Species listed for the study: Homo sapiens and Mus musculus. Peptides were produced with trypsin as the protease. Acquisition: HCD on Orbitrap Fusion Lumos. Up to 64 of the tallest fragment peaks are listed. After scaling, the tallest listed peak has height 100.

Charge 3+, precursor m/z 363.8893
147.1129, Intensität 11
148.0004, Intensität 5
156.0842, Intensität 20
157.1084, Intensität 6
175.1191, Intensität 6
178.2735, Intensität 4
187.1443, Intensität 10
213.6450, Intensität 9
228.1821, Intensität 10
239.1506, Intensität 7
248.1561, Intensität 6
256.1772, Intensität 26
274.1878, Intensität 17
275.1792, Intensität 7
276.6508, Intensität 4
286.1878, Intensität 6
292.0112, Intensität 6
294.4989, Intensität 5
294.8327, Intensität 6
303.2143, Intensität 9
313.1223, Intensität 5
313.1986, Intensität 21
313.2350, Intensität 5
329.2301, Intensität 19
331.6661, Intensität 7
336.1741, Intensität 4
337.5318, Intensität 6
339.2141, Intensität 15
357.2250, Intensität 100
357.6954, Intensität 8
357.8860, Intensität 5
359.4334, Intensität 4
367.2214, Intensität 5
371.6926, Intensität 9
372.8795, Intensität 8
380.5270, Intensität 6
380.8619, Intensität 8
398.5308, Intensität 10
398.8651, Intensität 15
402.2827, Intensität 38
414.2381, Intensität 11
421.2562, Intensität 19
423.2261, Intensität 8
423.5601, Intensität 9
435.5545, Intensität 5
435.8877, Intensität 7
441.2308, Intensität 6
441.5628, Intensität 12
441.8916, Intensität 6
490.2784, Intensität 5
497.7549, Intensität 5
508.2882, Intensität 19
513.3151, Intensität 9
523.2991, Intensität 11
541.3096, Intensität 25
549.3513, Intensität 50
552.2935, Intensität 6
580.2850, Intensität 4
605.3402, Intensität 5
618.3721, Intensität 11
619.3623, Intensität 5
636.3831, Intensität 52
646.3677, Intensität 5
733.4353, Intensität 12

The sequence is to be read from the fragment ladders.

The neutral mass calculated from the precursor m/z 363.8893 and charge 3+ is 1088.646 Da.

y series read C-terminus first; origin at water plus a proton (19.018):
y1 147.1129: +128.0951 = K
y2 303.2143: +156.1014 = R
y3 402.2827: +99.0684 = V
y4 549.3513: +147.0686 = F
y5 636.3831: +87.0318 = S
y6 733.4353: +97.0522 = P
Delta (MH+ - last y): 356.22 = a gap of unknown composition

b series | from N-terminus | start H+ (1.007):
b2 256.1772: +255.1699 = a mass that would fit R + V
b3 357.2250: +101.0478 = T
b5 541.3096: +184.0846 = a mass that would fit P + S

Sequence with mass gaps: {255.1699}TPSFVRK.

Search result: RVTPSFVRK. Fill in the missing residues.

RV weighs 255.170, for the gap of 255.1699.
Whole peptide: calculated 1088.645 Da, measured 1088.646.

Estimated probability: 99%
Fragment matches: 357.2250 -> b3 | 636.3831 -> y5 | 549.3513 -> y4 | 402.2827 -> y3 | 256.1772 -> b2 | 541.3096 -> b5 | 329.2301 -> a3 | 339.2141 -> b3-H2O | 733.4353 -> y6 | 523.2991 -> b5-H2O | 147.1129 -> y1 | 618.3721 -> y5-H2O | 228.1821 -> a2 | 513.3151 -> a5 | 303.2143 -> y2 | 275.1792 -> y4^2+ | 239.1506 -> b2-NH3 | 286.1878 -> y2-NH3 | 490.2784 -> SFVR internal | 357.8860 -> parent-H2O^3+ | 367.2214 -> y6^2+ | 619.3623 -> y5-NH3